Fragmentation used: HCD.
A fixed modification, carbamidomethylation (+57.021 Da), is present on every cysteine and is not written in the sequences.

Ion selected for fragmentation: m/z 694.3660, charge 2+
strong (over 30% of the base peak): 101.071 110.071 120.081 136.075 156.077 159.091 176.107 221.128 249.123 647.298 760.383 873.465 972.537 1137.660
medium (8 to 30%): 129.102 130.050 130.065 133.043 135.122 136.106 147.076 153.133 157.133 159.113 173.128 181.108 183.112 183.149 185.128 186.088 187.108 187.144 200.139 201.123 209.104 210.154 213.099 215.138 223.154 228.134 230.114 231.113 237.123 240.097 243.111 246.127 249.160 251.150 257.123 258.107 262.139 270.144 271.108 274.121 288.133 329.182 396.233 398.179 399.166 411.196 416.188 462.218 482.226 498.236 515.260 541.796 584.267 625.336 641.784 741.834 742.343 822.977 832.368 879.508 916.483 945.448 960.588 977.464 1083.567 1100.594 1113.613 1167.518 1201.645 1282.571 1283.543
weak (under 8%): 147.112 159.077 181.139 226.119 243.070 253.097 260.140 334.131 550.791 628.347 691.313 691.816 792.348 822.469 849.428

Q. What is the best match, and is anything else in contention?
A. WTQVLLGQAEDK
Confidence: high, 99%

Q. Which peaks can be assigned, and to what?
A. 147.112 = y(1)+ | 262.139 = y(2)+ | 462.218 = y(4)+ | 647.298 = y(6)+ | 760.383 = y(7)+ | 873.465 = y(8)+ | 972.537 = y(9)+ | 1100.594 = y(10)+ | 1201.645 = y(11)+ | 288.133 = b(2)+ | 416.188 = b(3)+ | 515.260 = b(4)+ | 628.347 = b(5)+ | 129.102 = y(1)-H2O+ | 1083.567 = y(10)-NH3+ | 541.796 = y(10)-H2O++ | 398.179 = b(3)-H2O+ | 399.166 = b(3)-NH3+ | 498.236 = b(4)-NH3+ | 260.140 = a(2)+ | 257.123 = int GQA | 329.182 = int TQV | 101.071 = immonium Q | 159.091 = immonium W

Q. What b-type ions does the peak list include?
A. b2, b3, b4 and b5.

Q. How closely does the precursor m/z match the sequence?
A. Computed m/z 694.3644, giving +2.2 ppm error.

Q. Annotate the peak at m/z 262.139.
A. Ion: y(2)+. m/z: 262.139. Corresponds to the last 2 residues (DK), charge 1+.